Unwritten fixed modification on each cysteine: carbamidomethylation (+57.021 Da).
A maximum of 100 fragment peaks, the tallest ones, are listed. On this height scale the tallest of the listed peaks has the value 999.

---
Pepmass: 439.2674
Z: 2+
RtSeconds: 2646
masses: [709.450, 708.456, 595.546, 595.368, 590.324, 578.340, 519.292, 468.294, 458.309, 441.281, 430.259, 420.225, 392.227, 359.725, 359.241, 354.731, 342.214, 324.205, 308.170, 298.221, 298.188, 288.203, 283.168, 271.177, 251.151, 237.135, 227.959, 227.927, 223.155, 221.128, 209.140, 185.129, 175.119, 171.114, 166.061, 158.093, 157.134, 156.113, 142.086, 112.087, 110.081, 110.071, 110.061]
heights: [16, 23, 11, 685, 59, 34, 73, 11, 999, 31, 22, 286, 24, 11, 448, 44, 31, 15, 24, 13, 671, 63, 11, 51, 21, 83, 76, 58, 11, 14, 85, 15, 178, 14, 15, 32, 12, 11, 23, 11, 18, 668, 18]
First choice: AYGKVALR - medium or KYQAVLR - very low
Measured neutral mass: 876.520 Da
Peak assignments for the first candidate: {"458.309": "y4", "359.241": "y3", "420.225": "b4", "175.119": "y1", "519.292": "b5", "288.203": "y2", "271.177": "y2-NH3", "158.093": "y1-NH3", "342.214": "y3-NH3", "441.281": "y4-NH3", "392.227": "a4", "430.259": "prec-H2O 2+", "185.129": "internal AL", "171.114": "internal VA", "157.134": "internal AL-CO", "112.087": "imm. R-NH3"}

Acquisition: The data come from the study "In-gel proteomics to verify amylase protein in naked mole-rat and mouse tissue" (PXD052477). Species in the dataset: Mus musculus and Heterocephalus glaber. Experimental condition: extract: in-gel tryptic digest. The protease used was trypsin. Peptides were fragmented with HCD and the spectra were recorded on Orbitrap Exploris 480.